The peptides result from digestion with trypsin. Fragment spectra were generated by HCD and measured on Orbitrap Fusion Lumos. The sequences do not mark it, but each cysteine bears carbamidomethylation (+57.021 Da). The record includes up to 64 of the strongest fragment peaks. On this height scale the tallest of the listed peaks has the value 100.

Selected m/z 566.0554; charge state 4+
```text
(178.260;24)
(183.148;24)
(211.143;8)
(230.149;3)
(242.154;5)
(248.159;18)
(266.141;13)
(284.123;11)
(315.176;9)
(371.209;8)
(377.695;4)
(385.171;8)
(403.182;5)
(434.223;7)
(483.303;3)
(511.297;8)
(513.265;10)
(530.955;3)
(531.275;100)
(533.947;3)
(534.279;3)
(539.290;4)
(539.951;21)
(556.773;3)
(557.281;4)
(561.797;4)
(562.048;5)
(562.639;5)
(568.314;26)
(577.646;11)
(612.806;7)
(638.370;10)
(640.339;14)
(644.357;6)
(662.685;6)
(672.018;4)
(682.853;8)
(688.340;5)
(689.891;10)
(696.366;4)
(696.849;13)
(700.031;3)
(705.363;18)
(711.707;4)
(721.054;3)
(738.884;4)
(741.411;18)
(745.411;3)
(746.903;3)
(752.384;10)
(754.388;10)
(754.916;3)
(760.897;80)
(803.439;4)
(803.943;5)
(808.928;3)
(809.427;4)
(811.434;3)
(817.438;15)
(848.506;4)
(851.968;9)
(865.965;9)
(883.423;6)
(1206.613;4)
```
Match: TGRPVENEGQRPAKPLPGETK (very strong, 99%)
Modifications: none | Elemental formula: C96H161N31O32 | Monoisotopic mass: 2260.1924 Da | Precursor mass error: +0.0 ppm | Matched intensity: 71% | Cleavages seen: 12 of 20 | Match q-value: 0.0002
Annotated peaks:
```text
(178.260;24) n/a
(183.148;24) internal-PL-CO
(211.143;8) internal-PL
(230.149;3) y2-H2O
(242.154;5) n/a
(248.159;18) y2
(266.141;13) y5^2+
(284.123;11) internal-PGE
(315.176;9) b3
(371.209;8) y7^2+
(377.695;4) b7^2+
(385.171;8) internal-PGET
(403.182;5) n/a
(434.223;7) y4
(483.303;3) a5
(511.297;8) b5
(513.265;10) y5-H2O
(530.955;3) n/a
(531.275;100) y5
(533.947;3) n/a
(534.279;3) n/a
(539.290;4) n/a
(539.951;21) b15^3+
(556.773;3) n/a
(557.281;4) n/a
(561.797;4) precursor-NH3^4+
(562.048;5) precursor-NH3^4+ isotope
(562.639;5) n/a
(568.314;26) n/a
(577.646;11) b16^3+
(612.806;7) b11^2+
(638.370;10) n/a
(640.339;14) b6
(644.357;6) y6
(662.685;6) n/a
(672.018;4) b19^3+
(682.853;8) n/a
(688.340;5) b13-NH3^2+
(689.891;10) y13^2+
(696.366;4) n/a
(696.849;13) b13^2+
(700.031;3) n/a
(705.363;18) n/a
(711.707;4) n/a
(721.054;3) n/a
(738.884;4) n/a
(741.411;18) y7
(745.411;3) y14-H2O^2+
(746.903;3) n/a
(752.384;10) b14-NH3^2+
(754.388;10) b7
(754.916;3) n/a
(760.897;80) b14^2+
(803.439;4) n/a
(803.943;5) n/a
(808.928;3) n/a
(809.427;4) b15^2+
(811.434;3) y15^2+
(817.438;15) n/a
(848.506;4) n/a
(851.968;9) n/a
(865.965;9) b16^2+
(883.423;6) b8
(1206.613;4) n/a
```